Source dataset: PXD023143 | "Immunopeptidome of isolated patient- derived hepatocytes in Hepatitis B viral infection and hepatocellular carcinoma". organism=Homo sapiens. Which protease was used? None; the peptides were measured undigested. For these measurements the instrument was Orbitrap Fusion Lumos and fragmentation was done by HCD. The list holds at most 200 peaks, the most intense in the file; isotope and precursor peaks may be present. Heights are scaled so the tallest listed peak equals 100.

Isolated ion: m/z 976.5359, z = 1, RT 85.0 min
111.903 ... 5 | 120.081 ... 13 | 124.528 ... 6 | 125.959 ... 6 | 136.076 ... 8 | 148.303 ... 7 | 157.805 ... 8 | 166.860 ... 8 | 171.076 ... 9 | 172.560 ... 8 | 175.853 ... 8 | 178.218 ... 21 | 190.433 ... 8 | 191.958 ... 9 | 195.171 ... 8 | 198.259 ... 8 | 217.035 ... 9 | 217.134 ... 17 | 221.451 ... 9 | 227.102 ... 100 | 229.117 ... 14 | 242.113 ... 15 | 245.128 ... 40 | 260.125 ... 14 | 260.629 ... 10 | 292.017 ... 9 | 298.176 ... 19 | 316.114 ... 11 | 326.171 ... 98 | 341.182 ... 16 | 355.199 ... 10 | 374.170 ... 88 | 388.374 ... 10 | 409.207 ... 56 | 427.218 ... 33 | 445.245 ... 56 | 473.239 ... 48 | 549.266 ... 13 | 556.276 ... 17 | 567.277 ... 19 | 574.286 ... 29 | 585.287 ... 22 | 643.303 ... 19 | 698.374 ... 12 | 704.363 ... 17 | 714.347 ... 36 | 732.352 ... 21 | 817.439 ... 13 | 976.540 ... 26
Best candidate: FPEVTSALL [very strong]
Modifications: none
Molecular formula: C46H73N9O14
Precursor mass error: +0.9 ppm
Cleavages seen: 5 of 8
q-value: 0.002
Precursor neutral mass: 975.529 Da
Peaks accounted for: {"245.128": "b(2)", "374.170": "b(3)", "473.239": "b(4)", "574.286": "b(5)", "732.352": "b(7)", "556.276": "b(5)-H2O", "643.303": "b(6)-H2O", "714.347": "b(7)-H2O", "217.134": "a(2)", "445.245": "a(4)", "704.363": "a(7)", "976.540": "precursor", "242.113": "int TSA-H2O", "260.125": "int TSA", "326.171": "int PEV", "427.218": "int PEVT", "585.287": "int PEVTSA", "120.081": "imm F"}